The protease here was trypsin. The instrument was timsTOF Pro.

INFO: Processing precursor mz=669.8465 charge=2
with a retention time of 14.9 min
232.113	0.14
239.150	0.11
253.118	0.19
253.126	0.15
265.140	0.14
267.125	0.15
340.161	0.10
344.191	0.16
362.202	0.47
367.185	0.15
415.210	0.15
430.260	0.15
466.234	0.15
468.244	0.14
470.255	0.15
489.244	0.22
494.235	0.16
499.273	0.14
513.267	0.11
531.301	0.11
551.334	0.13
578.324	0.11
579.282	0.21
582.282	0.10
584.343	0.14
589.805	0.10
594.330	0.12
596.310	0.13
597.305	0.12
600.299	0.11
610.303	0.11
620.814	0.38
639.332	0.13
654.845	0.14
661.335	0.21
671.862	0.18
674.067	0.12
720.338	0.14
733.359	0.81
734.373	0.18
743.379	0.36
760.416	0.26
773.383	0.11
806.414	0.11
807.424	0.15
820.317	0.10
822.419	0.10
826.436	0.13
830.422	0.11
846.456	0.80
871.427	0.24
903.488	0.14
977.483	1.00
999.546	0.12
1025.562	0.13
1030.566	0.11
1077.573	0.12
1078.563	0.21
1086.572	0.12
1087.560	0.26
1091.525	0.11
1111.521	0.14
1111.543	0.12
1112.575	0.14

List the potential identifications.
1. VYVMLHQKSPH: confident

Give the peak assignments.
| m/z | ion |
|---|---|
| 253.126 | y2 |
| 340.161 | y3 |
| 344.191 | b3-H2O |
| 362.202 | b3 |
| 367.185 | y6++ |
| 415.210 | y7-NH3++ |
| 468.244 | y4 |
| 489.244 | y8++ |
| 579.282 | y5-NH3 |
| 596.310 | y5 |
| 661.335 | p-NH3++ |
| 733.359 | y6 |
| 743.379 | b6 |
| 846.456 | y7 |
| 871.427 | b7 |
| 977.483 | y8 |
| 999.546 | b8 |
| 1086.572 | b9 |